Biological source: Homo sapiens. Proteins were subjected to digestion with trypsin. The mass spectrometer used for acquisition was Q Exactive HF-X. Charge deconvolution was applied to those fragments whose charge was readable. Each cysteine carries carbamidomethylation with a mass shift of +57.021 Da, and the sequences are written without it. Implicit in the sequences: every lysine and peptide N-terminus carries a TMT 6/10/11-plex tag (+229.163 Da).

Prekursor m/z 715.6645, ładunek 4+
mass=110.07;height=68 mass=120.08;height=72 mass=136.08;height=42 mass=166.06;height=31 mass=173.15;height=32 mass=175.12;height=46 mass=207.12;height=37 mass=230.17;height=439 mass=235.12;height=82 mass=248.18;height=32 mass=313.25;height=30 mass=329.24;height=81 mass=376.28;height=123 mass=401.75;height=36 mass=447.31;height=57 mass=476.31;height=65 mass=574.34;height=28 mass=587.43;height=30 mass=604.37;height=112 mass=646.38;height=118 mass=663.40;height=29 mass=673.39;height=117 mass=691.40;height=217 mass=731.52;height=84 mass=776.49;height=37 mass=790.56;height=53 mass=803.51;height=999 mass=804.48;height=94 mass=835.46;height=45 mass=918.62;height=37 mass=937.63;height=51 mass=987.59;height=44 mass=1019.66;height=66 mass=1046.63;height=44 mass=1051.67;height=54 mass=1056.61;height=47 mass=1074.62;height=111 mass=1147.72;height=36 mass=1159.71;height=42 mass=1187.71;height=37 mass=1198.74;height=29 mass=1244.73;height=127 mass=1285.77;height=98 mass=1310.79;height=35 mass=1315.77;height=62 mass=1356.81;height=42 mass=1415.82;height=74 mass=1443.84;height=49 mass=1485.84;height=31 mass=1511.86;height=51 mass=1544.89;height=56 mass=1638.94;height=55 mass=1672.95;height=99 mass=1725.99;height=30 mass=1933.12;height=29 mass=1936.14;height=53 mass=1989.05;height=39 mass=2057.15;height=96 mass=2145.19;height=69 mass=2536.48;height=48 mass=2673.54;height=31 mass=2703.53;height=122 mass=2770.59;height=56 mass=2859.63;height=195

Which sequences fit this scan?
1. KTDPSSLGATSASFNFGKK	0.99

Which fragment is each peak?
120.08 → immonium F
230.17 → cleaved tag
376.28 → y(1)+
587.43 → b(1)+
790.56 → y(3)+
803.51 → b(3)+
937.63 → y(4)+
987.59 → b(5)+
1046.63 → a(6)+
1051.67 → y(5)+
1056.61 → b(6)-H2O+
1074.62 → b(6)+
1159.71 → a(7)+
1187.71 → b(7)+
1198.74 → y(6)+
1244.73 → b(8)+
1285.77 → y(7)+
1315.77 → b(9)+
1356.81 → y(8)+
1443.84 → y(9)+
1485.84 → b(11)-H2O+
1544.89 → y(10)+
1672.95 → y(12)+
2057.15 → y(16)+
2859.63 → precursor+